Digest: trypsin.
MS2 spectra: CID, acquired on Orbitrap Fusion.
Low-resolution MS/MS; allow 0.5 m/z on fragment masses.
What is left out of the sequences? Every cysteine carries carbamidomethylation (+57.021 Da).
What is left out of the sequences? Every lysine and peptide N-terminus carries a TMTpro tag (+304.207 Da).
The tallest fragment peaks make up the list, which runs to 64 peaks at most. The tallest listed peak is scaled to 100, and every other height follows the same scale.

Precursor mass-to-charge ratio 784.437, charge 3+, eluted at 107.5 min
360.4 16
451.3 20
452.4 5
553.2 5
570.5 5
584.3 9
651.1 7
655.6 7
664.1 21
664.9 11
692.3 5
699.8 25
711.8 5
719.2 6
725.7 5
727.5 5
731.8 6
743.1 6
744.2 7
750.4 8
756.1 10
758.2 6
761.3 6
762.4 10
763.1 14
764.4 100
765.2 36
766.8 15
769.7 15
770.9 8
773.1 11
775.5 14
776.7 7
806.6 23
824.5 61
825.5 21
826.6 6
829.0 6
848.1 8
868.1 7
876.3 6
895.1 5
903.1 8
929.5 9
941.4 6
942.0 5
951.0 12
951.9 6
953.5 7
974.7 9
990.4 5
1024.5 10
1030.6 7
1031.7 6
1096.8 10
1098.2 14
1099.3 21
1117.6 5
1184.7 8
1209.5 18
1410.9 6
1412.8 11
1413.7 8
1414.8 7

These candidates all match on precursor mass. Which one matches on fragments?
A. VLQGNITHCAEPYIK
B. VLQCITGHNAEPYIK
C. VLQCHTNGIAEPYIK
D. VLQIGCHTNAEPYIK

Pick A, VLQGNITHCAEPYIK. The number of matched b and y ions is 15 for A, 10 for B, 11 for C and 11 for D.

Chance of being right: 0.99
Annotation: y1 (451.3), y1 iso1 (452.4), b10++ (699.8), y9++ (711.8), y3 (727.5), b11++ (764.4), y4-H2O (806.6), y4 (824.5), b6 (929.5), b14-H2O++ (942.0), b14++ (951.0), y5 (953.5), y14++ (974.7), y6 (1024.5), b7 (1030.6), b7 iso1 (1031.7), y7 (1184.7)